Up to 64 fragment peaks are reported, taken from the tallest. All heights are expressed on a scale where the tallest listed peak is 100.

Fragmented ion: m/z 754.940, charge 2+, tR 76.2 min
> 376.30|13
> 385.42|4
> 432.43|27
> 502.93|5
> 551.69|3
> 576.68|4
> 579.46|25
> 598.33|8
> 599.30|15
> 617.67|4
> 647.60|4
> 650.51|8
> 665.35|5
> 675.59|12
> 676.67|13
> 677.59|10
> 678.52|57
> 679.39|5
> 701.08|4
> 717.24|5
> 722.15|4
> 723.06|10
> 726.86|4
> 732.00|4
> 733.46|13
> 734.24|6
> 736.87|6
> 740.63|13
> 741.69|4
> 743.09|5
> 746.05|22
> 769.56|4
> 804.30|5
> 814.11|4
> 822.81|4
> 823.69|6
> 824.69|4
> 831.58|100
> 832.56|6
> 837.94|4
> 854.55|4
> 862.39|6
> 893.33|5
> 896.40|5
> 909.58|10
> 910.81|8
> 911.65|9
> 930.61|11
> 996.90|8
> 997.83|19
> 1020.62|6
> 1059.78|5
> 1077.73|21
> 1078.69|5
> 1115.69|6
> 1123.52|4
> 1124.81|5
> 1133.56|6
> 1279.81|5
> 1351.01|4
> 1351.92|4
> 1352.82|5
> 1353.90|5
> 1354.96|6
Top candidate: [+229.1629]-SDFVPSASIK[+229.1629] (99%)
Modified residues: a TMT 6/10/11-plex tag on the N-terminus and a TMT 6/10/11-plex tag on K10
Matched intensity: 53%
Bond coverage: 6 of 9
Protein match: Vacuolar protein sorting 13D (Vps13d, B1ART2)
Residues: 2121-2130
Protein's organism: Mus musculus
Residues whose order the peaks leave open: S1-D2, P5-S6, A7-S8
Labelled peaks:
376.30  y1
432.43  b2
579.46  b3
647.60  y4
650.51  a4
678.52  b4
679.39  b4 iso1
746.05  precursor-H2O^2
831.58  y6
832.56  y6 iso1
862.39  b6
930.61  y7
1020.62  b8
1059.78  y8-H2O
1077.73  y8
1078.69  y8 iso1
1115.69  b9-H2O
1133.56  b9

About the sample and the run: The sample originates from Mus musculus. Experimental condition: strain: Diversity Outbred; material: heart; mixed in run: 10 mice of ages 6, 12 and 18 months, both sexes. The peptides come from proteins digested with trypsin. Instrument: Orbitrap Fusion, CID. The fragment scans are low resolution (about ±0.5 m/z).